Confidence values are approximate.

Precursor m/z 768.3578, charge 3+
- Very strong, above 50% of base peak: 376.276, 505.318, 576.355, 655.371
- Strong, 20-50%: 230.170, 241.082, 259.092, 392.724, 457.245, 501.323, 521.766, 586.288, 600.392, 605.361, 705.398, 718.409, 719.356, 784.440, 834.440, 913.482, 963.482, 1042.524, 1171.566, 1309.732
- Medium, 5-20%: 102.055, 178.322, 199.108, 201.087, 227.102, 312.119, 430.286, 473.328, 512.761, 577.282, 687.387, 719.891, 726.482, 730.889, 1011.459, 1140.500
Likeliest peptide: [+229.1629]-SLAVS[+79.9663]DEEEAEEEAEK[+229.1629]
Estimated probability: 0.99
Alternatives: none
PTMs: a TMT 6/10/11-plex tag on the N-terminus, phosphorylation on S5 and a TMT 6/10/11-plex tag on K16
Theoretical neutral mass: 2302.0507 Da
Intensity explained: 60%
Backbone bonds with an ion: 11 of 15
Species: Mus musculus
Order not shown by the fragments: S1-L2, S5-E7, E9-A10
Peak annotations: 376.276: y1, 505.318: y2, 576.355: y3, 705.398: y4, 834.440: y5, 963.482: y6, 430.286: b2, 501.323: b3, 600.392: b4, 1011.459: b7, 1140.500: b8, 687.387: y4-H2O, 784.440: b6-H3PO4, 913.482: b7-H3PO4, 1042.524: b8-H3PO4, 1171.566: b9-H3PO4, 473.328: a3, 201.087: internal EA, 241.082: internal EE-H2O, 259.092: internal EE, 102.055: E immonium, 230.170: whole tag

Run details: Origin (species): Mus musculus. The sample: strain: C57BL/6J; material: quadriceps muscle; extract: TiO2 phosphopeptide enrichment (acetyl-lysine flow-through); sex: male; mixed groups: young, aged, aged + Corylin, pooled reference. The digest was prepared with trypsin. Acquisition was done on Orbitrap Fusion Lumos.